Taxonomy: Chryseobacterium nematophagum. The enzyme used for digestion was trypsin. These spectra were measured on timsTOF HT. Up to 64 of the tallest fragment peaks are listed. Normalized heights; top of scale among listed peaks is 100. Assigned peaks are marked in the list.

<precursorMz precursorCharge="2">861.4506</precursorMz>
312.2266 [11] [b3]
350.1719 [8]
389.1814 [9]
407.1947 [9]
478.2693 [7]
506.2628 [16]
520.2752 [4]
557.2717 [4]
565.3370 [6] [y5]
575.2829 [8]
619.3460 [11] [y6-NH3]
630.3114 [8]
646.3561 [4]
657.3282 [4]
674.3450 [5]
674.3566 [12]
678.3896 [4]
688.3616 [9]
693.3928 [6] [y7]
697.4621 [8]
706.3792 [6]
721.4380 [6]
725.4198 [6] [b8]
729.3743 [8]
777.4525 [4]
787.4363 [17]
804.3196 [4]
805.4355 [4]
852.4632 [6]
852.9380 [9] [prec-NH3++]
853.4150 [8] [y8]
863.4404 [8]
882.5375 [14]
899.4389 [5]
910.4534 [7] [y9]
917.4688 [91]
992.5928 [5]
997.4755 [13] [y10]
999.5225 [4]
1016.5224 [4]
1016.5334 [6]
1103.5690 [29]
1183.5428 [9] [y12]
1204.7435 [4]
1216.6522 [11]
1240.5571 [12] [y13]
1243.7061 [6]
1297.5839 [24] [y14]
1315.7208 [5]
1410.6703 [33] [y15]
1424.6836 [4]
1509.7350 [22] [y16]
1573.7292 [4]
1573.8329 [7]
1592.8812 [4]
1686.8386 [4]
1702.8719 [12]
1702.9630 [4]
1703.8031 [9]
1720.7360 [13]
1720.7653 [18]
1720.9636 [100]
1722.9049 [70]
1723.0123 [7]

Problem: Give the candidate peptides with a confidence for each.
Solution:
1) IVVLGGGESGC(cam)GAAYLAK | secure, 99%
Likely interfering peptide: GVSYVLSVPVNNTSGTK (2+, m/z 861.46): 407.19: b4 | 506.26: b5 | 706.38: b7 | 917.47: y9 | 1016.53: y10 | 1103.57: y11 | 1216.65: y12 | 1315.72: y13